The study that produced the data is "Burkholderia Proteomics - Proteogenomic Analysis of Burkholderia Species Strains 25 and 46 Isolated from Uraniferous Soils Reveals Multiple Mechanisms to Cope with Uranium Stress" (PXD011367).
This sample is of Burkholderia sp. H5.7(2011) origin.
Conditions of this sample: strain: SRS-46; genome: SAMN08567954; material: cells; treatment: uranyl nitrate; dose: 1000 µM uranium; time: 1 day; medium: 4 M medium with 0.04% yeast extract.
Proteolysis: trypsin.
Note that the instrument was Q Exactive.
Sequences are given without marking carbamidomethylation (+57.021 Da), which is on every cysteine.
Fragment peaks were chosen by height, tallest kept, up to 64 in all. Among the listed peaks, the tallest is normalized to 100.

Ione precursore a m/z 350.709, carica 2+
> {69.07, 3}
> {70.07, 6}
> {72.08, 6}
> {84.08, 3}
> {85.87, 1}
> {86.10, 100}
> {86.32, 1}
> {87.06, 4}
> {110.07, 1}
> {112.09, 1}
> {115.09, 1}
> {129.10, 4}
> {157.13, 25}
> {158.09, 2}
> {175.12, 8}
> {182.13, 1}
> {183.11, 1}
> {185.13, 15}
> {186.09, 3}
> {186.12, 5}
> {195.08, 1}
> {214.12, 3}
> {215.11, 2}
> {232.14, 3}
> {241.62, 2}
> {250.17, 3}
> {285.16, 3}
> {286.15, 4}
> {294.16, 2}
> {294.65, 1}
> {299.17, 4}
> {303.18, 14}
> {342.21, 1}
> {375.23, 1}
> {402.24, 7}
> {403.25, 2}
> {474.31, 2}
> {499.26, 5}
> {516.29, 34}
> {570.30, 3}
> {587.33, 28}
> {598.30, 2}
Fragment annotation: 175.12 y1, 232.14 y2, 303.18 y3, 516.29 y5, 587.33 y6, 185.13 b2, 299.17 b3, 158.09 y1-NH3, 215.11 y2-NH3, 286.15 y3-NH3, 499.26 y5-NH3, 570.30 y6-NH3, 157.13 a2, 186.09 int(AN), 186.12 int(NV-CO), 214.12 int(NV), 285.16 int(ANV), 72.08 immonium V, 86.10 immonium L/I, 87.06 immonium N, 112.09 immonium R-NH3
Matches:
* IANVAGR | 0.95
Chemical formula: C29H53N11O9; Theoretical neutral mass: 699.4028 Da; Bond coverage: 6 of 6